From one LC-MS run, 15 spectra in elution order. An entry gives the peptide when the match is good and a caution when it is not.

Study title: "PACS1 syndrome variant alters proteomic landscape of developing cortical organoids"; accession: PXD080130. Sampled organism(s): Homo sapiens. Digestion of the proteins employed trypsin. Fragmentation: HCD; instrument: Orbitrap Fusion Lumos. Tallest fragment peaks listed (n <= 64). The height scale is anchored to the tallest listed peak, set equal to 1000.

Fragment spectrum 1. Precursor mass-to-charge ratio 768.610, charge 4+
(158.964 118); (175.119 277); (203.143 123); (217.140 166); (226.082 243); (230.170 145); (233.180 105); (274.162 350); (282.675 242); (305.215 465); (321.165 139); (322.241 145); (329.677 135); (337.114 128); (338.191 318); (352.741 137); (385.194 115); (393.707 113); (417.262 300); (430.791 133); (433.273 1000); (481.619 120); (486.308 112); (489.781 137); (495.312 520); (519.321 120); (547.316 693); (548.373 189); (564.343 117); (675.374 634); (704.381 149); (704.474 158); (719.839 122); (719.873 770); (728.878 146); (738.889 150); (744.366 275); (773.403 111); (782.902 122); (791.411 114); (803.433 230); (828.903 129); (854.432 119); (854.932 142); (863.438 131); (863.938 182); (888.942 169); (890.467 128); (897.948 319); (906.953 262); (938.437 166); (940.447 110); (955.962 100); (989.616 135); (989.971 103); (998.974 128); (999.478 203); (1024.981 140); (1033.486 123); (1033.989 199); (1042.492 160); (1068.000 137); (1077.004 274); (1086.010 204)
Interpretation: [TMTpro]-QNQQSSSDSGS[Phospho]SSSSEDERPK[TMTpro]R (confidence 30%); alternatively [TMTpro]-QNQQSSSDS[Phospho]GSSSSSEDERPK[TMTpro]R (confidence 20%); alternatively [TMTpro]-QNQQSSS[Phospho]DSGSSSSSEDERPK[TMTpro]R (confidence 15%); alternatively [TMTpro]-QNQQSSSDSGSSS[Phospho]SSEDERPK[TMTpro]R (confidence 15%)
The site of the modification is ambiguous.
Labelled peaks under the best match: 175.119 y1; 203.143 y2+++; 305.215 tag ion; 352.741 y3++; 430.791 y4++; 433.273 b1; 486.308 y5-H2O++; 495.312 y5++; 519.321 a2; 547.316 b2; 675.374 b3; 704.381 y9++; 704.474 y3; 738.889 y10-H2O++; 782.902 y11-NH3++; 791.411 y11++; 803.433 b4; 854.432 y13-H3PO4++; 854.932 y13-H3PO4++ isotope; 890.467 b5; 897.948 y14-H3PO4++; 989.616 y5; 998.974 y16-H3PO4++; 999.478 y16-H3PO4++ isotope; 1042.492 y17-H3PO4++; 1086.010 y18-H3PO4++

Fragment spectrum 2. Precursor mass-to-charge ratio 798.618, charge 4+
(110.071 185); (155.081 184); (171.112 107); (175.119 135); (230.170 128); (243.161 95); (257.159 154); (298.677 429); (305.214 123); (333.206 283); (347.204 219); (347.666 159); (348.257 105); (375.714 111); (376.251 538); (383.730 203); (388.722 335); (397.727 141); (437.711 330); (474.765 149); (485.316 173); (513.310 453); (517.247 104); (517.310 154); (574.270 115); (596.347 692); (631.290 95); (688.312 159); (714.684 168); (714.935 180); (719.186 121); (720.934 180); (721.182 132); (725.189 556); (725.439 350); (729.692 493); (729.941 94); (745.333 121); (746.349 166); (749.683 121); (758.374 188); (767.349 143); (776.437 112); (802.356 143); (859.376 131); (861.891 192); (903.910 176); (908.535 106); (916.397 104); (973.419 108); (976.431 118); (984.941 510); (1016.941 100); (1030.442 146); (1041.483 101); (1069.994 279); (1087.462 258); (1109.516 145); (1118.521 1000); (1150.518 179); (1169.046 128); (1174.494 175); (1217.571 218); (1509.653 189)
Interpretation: [TMTpro]-AHT[Phospho]PTPGIYM[Oxidation]GRPTHSGGGGGGGGGGGGGGGGR (confidence 98%)
Matched intensity: 60%
Labelled peaks: 110.071 H immonium; 155.081 PG internal; 171.112 GI internal; 175.119 y1; 257.159 b2++; 298.677 b3-H3PO4++; 305.214 tag ion; 347.204 b4-H3PO4++; 347.666 b3++; 348.257 a1; 376.251 b1; 397.727 b5-H3PO4++; 437.711 b5-H2O++; 474.765 b7-H3PO4++; 485.316 a2; 513.310 b2; 517.247 y7; 574.270 y8; 596.347 b3-H3PO4; 631.290 y9; 688.312 y10; 745.333 y11; 767.349 y28+++; 802.356 y12; 859.376 y13; 861.891 y23++; 916.397 y14; 973.419 y15; 984.941 y25-CH4SO++; 1016.941 y25++; 1030.442 y16; 1087.462 y17; 1118.521 y28-CH4SO++; 1150.518 y28++; 1174.494 y18; 1509.653 y21

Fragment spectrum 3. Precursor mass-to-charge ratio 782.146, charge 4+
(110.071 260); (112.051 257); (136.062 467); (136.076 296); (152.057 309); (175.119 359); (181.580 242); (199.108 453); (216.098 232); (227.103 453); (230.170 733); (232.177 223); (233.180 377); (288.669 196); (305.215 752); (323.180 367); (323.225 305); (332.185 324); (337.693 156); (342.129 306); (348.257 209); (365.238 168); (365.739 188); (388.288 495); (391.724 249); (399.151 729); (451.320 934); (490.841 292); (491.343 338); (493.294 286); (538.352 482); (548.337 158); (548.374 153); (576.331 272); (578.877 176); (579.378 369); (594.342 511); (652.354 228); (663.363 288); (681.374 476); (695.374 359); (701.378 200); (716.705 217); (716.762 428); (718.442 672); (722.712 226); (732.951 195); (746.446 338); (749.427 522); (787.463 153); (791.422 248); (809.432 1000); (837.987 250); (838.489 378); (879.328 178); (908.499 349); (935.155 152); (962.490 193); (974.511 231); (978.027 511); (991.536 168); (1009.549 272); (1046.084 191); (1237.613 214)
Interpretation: [TMTpro]-STTSQVTPAEEK[TMTpro]DGHS[Phospho]PM[Oxidation]SK[TMTpro] (confidence 85%)
Matched intensity: 34%
Labelled peaks: 110.071 H immonium; 305.215 tag ion; 391.724 y4++; 451.320 y1; 493.294 b2; 538.352 y2; 576.331 b3-H2O; 594.342 b3; 663.363 b4-H2O; 681.374 b4; 718.442 y4-CH4SO; 791.422 b5-H2O; 809.432 b5; 908.499 b6; 974.511 PAEEK[TMTpro]D internal; 991.536 b7-H2O; 1009.549 b7

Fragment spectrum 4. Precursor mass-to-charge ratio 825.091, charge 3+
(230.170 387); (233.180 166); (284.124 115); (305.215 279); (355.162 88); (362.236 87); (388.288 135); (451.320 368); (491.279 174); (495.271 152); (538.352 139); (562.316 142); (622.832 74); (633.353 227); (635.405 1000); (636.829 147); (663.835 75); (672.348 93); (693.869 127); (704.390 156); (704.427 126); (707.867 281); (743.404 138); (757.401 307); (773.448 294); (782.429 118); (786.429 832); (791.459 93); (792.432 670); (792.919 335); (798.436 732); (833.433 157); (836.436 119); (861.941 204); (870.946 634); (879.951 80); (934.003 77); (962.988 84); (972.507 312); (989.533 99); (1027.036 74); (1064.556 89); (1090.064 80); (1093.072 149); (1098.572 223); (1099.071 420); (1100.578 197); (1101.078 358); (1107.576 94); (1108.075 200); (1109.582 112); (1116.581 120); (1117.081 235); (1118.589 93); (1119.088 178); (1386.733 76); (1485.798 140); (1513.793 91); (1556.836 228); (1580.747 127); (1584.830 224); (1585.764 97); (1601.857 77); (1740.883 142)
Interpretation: [TMTpro]-GEAAAERPGEAAVASS[Phospho]PSK[TMTpro] (confidence 99%)
Matched intensity: 53%
Labelled peaks: 284.124 PGE internal; 305.215 tag ion; 355.162 PGEA internal; 362.236 b1; 451.320 y1; 491.279 b2; 495.271 b7++; 538.352 y2; 562.316 b3; 633.353 b4; 635.405 y3; 636.829 b10++; 663.835 b11-NH3++; 672.348 b11++; 704.390 b5; 704.427 y4-H3PO4; 707.867 b12++; 757.401 b13++; 791.459 y5-H3PO4; 792.432 precursor-H3PO4+++; 792.919 b14++; 833.433 b6; 836.436 b15++; 870.946 b16-H3PO4++; 962.988 b18-H3PO4++; 972.507 b7-NH3; 989.533 b7; 1485.798 a13; 1513.793 b13; 1556.836 a14; 1584.830 b14; 1740.883 b16-H3PO4

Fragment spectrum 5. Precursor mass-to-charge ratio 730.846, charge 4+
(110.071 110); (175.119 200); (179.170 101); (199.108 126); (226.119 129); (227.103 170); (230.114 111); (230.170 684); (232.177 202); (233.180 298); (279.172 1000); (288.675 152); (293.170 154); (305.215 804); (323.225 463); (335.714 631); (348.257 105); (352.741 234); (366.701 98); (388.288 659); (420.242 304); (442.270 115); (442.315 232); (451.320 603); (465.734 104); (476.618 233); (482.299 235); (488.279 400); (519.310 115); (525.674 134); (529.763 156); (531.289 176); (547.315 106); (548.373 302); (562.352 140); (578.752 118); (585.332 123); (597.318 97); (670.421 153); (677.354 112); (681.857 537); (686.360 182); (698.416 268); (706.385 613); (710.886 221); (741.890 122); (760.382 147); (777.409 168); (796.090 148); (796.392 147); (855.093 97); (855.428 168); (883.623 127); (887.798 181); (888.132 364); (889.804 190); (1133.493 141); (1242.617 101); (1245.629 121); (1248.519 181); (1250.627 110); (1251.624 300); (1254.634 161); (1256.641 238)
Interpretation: [TMTpro]-RDSS[Phospho]ES[Phospho]QLASTESDK[TMTpro]PTTGR (confidence 55%); alternatively [TMTpro]-RDS[Phospho]SES[Phospho]QLASTESDK[TMTpro]PTTGR (confidence 30%)
The site of the modification is ambiguous.
Labelled peaks under the best match: 175.119 y1; 288.675 b2++; 305.215 tag ion; 366.701 b4-H3PO4++; 482.299 y6++; 531.289 y5; 578.752 b7-H3PO4++; 741.890 y11++; 777.409 y12++

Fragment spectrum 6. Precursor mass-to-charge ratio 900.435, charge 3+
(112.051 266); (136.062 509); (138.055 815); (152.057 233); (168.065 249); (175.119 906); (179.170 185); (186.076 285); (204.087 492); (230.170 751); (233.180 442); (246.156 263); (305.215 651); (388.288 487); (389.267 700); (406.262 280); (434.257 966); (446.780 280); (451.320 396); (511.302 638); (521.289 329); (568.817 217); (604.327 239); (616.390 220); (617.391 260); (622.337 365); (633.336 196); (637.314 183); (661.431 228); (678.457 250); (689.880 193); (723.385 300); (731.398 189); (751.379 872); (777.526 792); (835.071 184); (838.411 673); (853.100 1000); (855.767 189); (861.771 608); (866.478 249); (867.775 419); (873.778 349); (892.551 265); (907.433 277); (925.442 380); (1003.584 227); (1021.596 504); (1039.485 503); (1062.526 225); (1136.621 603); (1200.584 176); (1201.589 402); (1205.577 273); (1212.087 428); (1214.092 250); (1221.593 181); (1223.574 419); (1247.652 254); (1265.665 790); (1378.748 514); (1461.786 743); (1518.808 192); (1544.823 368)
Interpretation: [TMTpro]-ESTESSNTT[Phospho]IEDEDVK[TMTpro]AR (confidence 98%)
Matched intensity: 59%
Labelled peaks: 175.119 y1; 246.156 y2; 305.215 tag ion; 389.267 y4++; 406.262 a1; 434.257 b1; 446.780 y5++; 511.302 y6++; 521.289 b2; 568.817 y7++; 604.327 b3-H2O; 622.337 b3; 633.336 y8++; 661.431 y3-NH3; 678.457 y3; 689.880 y9++; 723.385 a4; 731.398 y10-H3PO4++; 751.379 b4; 777.526 y4; 838.411 b5; 867.775 precursor-H3PO4+++; 892.551 y5; 907.433 b6-H2O; 925.442 b6; 1003.584 y6-H2O; 1021.596 y6; 1039.485 b7; 1136.621 y7; 1223.574 b9-H3PO4; 1247.652 y8-H2O; 1265.665 y8; 1378.748 y9; 1461.786 y10-H3PO4

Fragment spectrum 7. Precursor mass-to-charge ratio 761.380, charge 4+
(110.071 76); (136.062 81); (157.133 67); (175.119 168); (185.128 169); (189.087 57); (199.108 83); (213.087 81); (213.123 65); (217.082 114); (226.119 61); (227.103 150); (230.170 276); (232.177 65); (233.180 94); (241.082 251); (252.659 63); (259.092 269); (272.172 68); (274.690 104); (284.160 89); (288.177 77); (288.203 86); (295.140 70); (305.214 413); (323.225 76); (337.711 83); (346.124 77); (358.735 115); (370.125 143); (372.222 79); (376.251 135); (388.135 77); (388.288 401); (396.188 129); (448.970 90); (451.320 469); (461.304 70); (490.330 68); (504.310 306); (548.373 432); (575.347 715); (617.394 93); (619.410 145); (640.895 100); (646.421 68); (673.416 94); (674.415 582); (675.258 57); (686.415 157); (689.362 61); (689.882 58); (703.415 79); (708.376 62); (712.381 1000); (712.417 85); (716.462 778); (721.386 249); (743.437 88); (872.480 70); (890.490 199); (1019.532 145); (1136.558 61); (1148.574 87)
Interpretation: [TMTpro]-AQAVSEEEEEEEGK[TMTpro]SSS[Phospho]PK[TMTpro] (confidence 85%); alternatively [TMTpro]-AQAVSEEEEEEEGK[TMTpro]SS[Phospho]SPK[TMTpro] (confidence 5%); alternatively [TMTpro]-AQAVSEEEEEEEGK[TMTpro]S[Phospho]SSPK[TMTpro] (confidence 5%)
The site of the modification is ambiguous.
Matched intensity: 40%
Labelled peaks under the best match: 274.690 y2++; 305.214 tag ion; 346.124 SEE internal; 370.125 EEE-H2O internal; 376.251 b1; 388.135 EEE internal; 451.320 y1; 504.310 b2; 548.373 y2; 575.347 b3; 617.394 y3-H3PO4; 640.895 y7-H3PO4++; 646.421 a4; 674.415 b4; 689.882 y7++; 743.437 b5-H2O; 872.480 b6-H2O; 890.490 b6; 1019.532 b7; 1148.574 b8

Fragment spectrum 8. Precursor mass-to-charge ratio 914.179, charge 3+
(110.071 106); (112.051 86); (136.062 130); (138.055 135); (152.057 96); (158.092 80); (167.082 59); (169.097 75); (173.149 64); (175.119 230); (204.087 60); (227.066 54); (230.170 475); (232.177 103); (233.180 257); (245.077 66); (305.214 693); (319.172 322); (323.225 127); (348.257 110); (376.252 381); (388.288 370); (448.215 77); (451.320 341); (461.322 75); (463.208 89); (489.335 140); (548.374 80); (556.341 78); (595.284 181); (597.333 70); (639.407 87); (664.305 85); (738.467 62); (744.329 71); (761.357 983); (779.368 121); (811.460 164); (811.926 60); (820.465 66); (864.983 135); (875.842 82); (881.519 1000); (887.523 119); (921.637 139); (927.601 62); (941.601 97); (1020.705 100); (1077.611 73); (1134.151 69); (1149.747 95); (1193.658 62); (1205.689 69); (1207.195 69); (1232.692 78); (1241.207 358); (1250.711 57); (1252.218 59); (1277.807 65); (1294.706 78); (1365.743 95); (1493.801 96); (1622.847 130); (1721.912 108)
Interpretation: [TMTpro]-AIK[TMTpro]VEQATK[TMTpro]PS[Phospho]FESGR (confidence 99%)
Matched intensity: 57%; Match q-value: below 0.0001
Labelled peaks: 158.092 y1-NH3; 175.119 y1; 305.214 tag ion; 319.172 y3; 348.257 a1; 376.252 b1; 448.215 y4; 461.322 b3++; 489.335 b2; 595.284 y5; 597.333 y8-H3PO4++; 639.407 b6++; 664.305 y6-H3PO4; 761.357 y7-H3PO4; 811.926 y12-H3PO4++; 881.519 precursor-H3PO4+++; 921.637 b3; 941.601 b9++; 1020.705 b4; 1077.611 y14-H3PO4++; 1134.151 y15-H3PO4++; 1149.747 b5; 1193.658 y8-H3PO4; 1277.807 b6; 1294.706 y9-H3PO4; 1365.743 y10-H3PO4; 1493.801 y11-H3PO4; 1622.847 y12-H3PO4; 1721.912 y13-H3PO4

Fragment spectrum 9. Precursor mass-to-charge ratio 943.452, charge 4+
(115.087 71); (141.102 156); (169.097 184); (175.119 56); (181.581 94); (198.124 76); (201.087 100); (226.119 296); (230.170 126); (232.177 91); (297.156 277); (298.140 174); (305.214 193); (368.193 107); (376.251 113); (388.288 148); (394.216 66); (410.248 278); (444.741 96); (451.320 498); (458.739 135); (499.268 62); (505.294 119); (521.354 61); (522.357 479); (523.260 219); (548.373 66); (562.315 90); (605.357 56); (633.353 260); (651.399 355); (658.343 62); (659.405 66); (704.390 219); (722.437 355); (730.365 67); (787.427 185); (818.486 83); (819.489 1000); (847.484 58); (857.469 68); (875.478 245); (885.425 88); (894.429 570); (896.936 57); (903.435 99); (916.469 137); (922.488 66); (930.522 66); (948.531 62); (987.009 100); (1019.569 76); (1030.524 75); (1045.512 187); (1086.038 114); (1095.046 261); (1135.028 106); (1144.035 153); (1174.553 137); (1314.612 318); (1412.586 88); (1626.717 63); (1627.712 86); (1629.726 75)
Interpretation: [TMTpro]-AEGAAT[Phospho]EEEGT[Phospho]PK[TMTpro]ESEPQAAAEPAEAK[TMTpro] (confidence 90%); alternatively [TMTpro]-AEGAAT[Phospho]EEEGTPK[TMTpro]ES[Phospho]EPQAAAEPAEAK[TMTpro] (confidence 10%)
The site of the modification is ambiguous.
Matched intensity: 65%; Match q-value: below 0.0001
Labelled peaks under the best match: 141.102 PA-CO internal; 169.097 PA internal; 198.124 PQ-CO internal; 201.087 AE internal; 226.119 PQ internal; 297.156 PQA internal; 298.140 AEP internal; 305.214 tag ion; 368.193 PQAA internal; 376.251 b1; 410.248 y5++; 451.320 y1; 505.294 b2; 522.357 y2; 562.315 b3; 605.357 a4; 633.353 b4; 651.399 y3; 659.405 PK[TMTpro]E internal; 704.390 b5; 722.437 y4; 787.427 b6-H3PO4; 819.489 y5; 875.478 PK[TMTpro]ESE internal; 916.469 b7-H3PO4; 930.522 y6-H2O; 948.531 y6; 1019.569 y7; 1045.512 b8-H3PO4; 1144.035 b16-H3PO4++; 1174.553 b9-H3PO4; 1412.586 b11-H3PO4

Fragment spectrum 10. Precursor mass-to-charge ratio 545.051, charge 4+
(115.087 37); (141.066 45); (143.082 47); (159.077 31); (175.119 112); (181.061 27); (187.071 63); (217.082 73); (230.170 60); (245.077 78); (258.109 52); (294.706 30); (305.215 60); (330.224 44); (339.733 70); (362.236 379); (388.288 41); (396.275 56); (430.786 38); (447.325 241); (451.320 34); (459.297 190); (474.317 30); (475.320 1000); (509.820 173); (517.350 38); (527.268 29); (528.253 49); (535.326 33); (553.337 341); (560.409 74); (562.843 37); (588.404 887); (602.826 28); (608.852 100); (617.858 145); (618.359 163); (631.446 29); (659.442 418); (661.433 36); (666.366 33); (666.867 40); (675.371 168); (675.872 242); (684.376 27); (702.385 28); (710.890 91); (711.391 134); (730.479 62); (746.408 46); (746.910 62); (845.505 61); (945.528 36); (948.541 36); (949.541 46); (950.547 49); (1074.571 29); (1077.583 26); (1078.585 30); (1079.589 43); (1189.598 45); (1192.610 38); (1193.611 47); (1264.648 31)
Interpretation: [TMTpro]-GILAADESTGS[Phospho]IAK[TMTpro]R (confidence 98%)
Matched intensity: 83%
Labelled peaks: 115.087 AA-CO internal; 141.066 TG-H2O internal; 143.082 AA internal; 159.077 TG internal; 175.119 y1; 187.071 AD internal; 217.082 ES internal; 245.077 DE internal; 258.109 AAD internal; 305.215 tag ion; 339.733 y3++; 362.236 b1; 396.275 y4++; 430.786 y5-H3PO4++; 447.325 a2; 459.297 y6-H3PO4++; 475.320 b2; 509.820 y7-H3PO4++; 553.337 y8-H3PO4++; 560.409 a3; 588.404 b3; 617.858 y9-H3PO4++; 618.359 y9-H3PO4++ isotope; 631.446 a4; 659.442 b4; 661.433 y3-NH3; 675.371 y10-H3PO4++; 675.872 y10-H3PO4++ isotope; 710.890 y11-H3PO4++; 711.391 y11-H3PO4++ isotope; 730.479 b5; 746.408 y12-H3PO4++; 746.910 y12-H3PO4++ isotope; 845.505 b6

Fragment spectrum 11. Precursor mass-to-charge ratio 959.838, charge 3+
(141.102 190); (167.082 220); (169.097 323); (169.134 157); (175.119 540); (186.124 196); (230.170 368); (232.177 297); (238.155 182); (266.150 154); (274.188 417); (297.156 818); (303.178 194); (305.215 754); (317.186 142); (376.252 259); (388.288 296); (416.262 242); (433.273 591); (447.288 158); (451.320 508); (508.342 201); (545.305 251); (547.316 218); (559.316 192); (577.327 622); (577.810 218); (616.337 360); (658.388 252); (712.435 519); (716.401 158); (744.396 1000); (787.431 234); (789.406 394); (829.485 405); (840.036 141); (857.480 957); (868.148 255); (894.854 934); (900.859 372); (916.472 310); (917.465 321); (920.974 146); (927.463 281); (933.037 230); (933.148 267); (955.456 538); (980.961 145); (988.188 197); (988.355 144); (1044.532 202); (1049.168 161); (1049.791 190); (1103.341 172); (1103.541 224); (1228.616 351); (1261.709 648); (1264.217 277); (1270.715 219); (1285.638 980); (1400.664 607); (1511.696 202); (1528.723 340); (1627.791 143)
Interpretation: [TMTpro]-AAFS[Phospho]K[TMTpro]DES[Phospho]K[TMTpro]EPIVEVR (confidence 90%)
Matched intensity: 12%; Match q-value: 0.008
Labelled peaks: 175.119 y1; 274.188 y2; 305.215 tag ion; 376.252 b1; 447.288 b2; 712.435 y6

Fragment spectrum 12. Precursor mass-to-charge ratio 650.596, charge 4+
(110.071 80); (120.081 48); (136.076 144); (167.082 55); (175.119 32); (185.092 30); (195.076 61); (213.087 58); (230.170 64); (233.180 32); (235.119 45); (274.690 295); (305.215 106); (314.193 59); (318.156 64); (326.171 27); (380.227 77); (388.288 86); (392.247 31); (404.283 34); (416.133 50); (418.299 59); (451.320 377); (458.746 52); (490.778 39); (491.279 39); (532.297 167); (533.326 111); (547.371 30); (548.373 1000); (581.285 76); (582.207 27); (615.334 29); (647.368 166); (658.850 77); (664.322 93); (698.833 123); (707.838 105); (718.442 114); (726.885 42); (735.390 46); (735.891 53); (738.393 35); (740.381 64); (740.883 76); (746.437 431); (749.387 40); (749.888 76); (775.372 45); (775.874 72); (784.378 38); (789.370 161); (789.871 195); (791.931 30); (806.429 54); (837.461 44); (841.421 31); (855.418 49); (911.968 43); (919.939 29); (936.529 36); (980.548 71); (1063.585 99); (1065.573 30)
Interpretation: [TMTpro]-LDNVPHT[Phospho]PSSYIETLPK[TMTpro] (confidence 98%)
Matched intensity: 69%
Labelled peaks: 110.071 H immonium; 136.076 Y immonium; 167.082 PS-H2O internal; 185.092 PS internal; 235.119 PH internal; 274.690 y2++; 305.215 tag ion; 416.133 PHT[Phospho] internal; 418.299 b1; 451.320 y1; 490.778 b6++; 491.279 b6++ isotope; 532.297 b7-H3PO4++; 533.326 b2; 548.373 y2; 581.285 b7++; 647.368 b3; 664.322 b9-H2O++; 707.838 b10-H2O++; 718.442 a4; 746.437 b4; 749.387 b11-H3PO4++; 789.370 b11-H2O++; 789.871 b11-H2O++ isotope; 980.548 b6; 1063.585 b7-H3PO4

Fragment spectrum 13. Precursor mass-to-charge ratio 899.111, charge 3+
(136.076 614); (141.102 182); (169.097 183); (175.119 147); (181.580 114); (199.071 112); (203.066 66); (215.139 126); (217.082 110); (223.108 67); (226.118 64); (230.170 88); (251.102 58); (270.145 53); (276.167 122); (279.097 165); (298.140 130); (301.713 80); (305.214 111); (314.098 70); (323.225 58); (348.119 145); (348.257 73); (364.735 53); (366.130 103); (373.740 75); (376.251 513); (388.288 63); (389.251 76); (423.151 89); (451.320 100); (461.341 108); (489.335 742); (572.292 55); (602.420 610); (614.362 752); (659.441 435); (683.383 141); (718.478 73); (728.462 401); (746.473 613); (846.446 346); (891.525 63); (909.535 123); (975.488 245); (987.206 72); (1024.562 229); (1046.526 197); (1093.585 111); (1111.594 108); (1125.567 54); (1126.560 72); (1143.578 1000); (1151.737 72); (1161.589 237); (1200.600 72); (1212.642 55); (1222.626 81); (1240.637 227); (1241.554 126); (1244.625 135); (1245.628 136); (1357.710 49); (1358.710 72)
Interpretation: [TMTpro]-AILGSYDSELTPAEYS[Phospho]PQLTR (confidence 99%)
Matched intensity: 89%; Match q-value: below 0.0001
Labelled peaks: 136.076 Y immonium; 141.102 PA-CO internal; 169.097 PA internal; 175.119 y1; 199.071 SE-H2O internal; 203.066 DS internal; 215.139 LT internal; 217.082 SE internal; 223.108 SY-CO internal; 226.118 PQ internal; 251.102 SY internal; 270.145 TPA internal; 276.167 y2; 279.097 YD internal; 298.140 PAE internal; 305.214 tag ion; 348.119 SYD-H2O internal; 348.257 a1; 366.130 SYD internal; 376.251 b1; 389.251 y3; 423.151 GSYD internal; 461.341 a2; 489.335 b2; 572.292 y10-H3PO4++; 602.420 b3; 614.362 y5; 659.441 b4; 683.383 y6-H3PO4; 718.478 a5; 728.462 b5-H2O; 746.473 b5; 846.446 y7-H3PO4; 891.525 b6-H2O; 909.535 b6; 975.488 y8-H3PO4; 1024.562 b7; 1046.526 y9-H3PO4; 1093.585 b8-H2O; 1111.594 b8; 1143.578 y10-H3PO4; 1212.642 a9; 1222.626 b9-H2O; 1240.637 b9; 1241.554 y10; 1244.625 y11-H3PO4; 1245.628 y11-H3PO4 isotope; 1357.710 y12-H3PO4; 1358.710 y12-H3PO4 isotope

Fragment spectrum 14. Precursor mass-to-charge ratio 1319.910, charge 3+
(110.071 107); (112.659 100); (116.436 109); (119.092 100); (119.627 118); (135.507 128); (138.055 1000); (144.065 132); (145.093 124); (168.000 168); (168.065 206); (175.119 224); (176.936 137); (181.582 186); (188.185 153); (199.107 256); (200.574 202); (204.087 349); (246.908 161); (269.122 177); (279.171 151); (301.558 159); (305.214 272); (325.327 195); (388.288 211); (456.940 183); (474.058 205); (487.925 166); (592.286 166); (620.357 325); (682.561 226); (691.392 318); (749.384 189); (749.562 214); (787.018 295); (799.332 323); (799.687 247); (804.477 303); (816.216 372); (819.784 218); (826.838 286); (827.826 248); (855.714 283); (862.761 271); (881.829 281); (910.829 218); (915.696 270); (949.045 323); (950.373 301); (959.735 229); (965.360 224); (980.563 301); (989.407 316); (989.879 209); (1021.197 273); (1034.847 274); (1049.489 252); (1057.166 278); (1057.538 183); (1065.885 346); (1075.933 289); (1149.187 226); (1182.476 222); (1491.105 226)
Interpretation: [TMTpro]-VTDALPEPEPPGAM[Oxidation]AAS[Phospho]EDEEEEEEALEAMQSR (confidence 40%); alternatively [TMTpro]-VTDALPEPEPPGAMAASEDEEEEEEALEAM[Oxidation]QS[Phospho]R (confidence 15%)
The site of the modification is ambiguous.
Labelled peaks under the best match: 175.119 y1; 305.214 tag ion; 592.286 y5; 620.357 b3; 691.392 b4; 804.477 b5

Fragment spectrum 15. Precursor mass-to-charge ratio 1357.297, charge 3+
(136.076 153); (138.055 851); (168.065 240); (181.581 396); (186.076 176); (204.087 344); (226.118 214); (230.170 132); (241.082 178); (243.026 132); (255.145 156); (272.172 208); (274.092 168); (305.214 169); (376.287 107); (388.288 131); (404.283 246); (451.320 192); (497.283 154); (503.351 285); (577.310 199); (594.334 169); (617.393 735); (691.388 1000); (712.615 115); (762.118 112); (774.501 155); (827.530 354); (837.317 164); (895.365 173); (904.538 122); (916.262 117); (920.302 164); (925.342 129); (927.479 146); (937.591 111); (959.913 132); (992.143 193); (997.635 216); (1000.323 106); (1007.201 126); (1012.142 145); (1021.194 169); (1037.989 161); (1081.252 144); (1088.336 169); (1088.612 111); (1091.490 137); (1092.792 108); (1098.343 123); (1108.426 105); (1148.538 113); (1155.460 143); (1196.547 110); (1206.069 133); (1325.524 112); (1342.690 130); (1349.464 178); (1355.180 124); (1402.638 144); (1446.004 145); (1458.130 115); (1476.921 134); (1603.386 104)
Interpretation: [TMTpro]-VVNPLIGLLGEYGGDSDYEEEEEEEQT[Phospho]PPPQPR (confidence 70%); alternatively [TMTpro]-VVNPLIGLLGEY[Phospho]GGDSDYEEEEEEEQTPPPQPR (confidence 5%); alternatively [TMTpro]-VVNPLIGLLGEYGGDS[Phospho]DYEEEEEEEQTPPPQPR (confidence 5%); alternatively [TMTpro]-VVNPLIGLLGEYGGDSDY[Phospho]EEEEEEEQTPPPQPR (confidence 5%)
The site of the modification is ambiguous.
Labelled peaks under the best match: 136.076 Y immonium; 255.145 y2-NH3; 272.172 y2; 305.214 tag ion; 376.287 a1; 404.283 b1; 497.283 y4; 503.351 b2; 577.310 y5-NH3; 594.334 y5; 617.393 b3; 691.388 y6; 827.530 b5; 997.635 b7